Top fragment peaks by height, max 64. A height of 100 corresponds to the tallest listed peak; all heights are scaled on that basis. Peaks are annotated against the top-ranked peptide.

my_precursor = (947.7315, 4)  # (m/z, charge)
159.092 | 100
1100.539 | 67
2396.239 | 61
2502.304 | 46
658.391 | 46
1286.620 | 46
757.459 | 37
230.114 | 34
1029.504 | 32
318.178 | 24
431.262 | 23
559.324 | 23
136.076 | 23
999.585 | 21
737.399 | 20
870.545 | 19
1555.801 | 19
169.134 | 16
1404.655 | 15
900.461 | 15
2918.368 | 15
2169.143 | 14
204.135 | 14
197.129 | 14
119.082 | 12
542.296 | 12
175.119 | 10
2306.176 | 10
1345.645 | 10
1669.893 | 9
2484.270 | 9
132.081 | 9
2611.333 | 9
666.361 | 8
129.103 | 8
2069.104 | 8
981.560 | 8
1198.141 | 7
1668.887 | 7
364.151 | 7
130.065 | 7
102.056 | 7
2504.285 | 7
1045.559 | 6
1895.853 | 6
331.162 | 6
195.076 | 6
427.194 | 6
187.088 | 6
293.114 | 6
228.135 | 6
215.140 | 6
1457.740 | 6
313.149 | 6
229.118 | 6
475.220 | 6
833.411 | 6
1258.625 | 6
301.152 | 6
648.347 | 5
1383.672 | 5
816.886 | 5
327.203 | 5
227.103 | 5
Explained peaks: 204.135 [y2] | 318.178 [y3] | 431.262 [y4] | 559.324 [y5] | 658.391 [y6] | 757.459 [y7] | 870.545 [y8] | 999.585 [y9] | 1457.740 [y13] | 1669.893 [y15] | 2306.176 [y20] | 2502.304 [y22] | 666.361 [b7] | 737.399 [b8] | 900.461 [b9] | 1029.504 [b10] | 1100.539 [b11] | 1286.620 [b12] | 1383.672 [b13] | 1345.645 [b24^2+] | 2918.368 [b26] | 129.103 [y1-18] | 301.152 [y3-17] | 542.296 [y5-17] | 648.347 [b7-18] | 1258.625 [a12] | 169.134 [internal PV-28] | 197.129 [internal PV] | 215.140 [internal TI] | 228.135 [internal VQ] | 229.118 [internal EV] | 293.114 [internal YE] | 327.203 [internal VVQ] | 364.151 [internal AYE] | 475.220 [internal PVYD] | 102.056 [E immonium] | 136.076 [Y immonium] | 159.092 [W immonium]
Rank 1: LGHSGTIAYEAWPVYDETKLVDDEVEIVVQLNGK, very high
Chemical formula: C171H263N41O56 | Calculated monoisotopic mass: 3786.8992 Da | Precursor error: -0.6 ppm | Bonds covered: 19 of 33 | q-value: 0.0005 | Protein match: Leucine--tRNA ligase (leuS, P36430) | Location: 720-753 | Order not fixed by the main ion series: L1-I7, Y15-K19, L20-V21, D22-E24, G33-K34

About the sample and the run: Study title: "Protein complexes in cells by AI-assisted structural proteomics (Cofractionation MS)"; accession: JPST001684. Taxon: Bacillus subtilis subsp. subtilis str. 168. Recorded for this sample: strain: 168. Cleaved with trypsin. Acquisition was done on Q Exactive.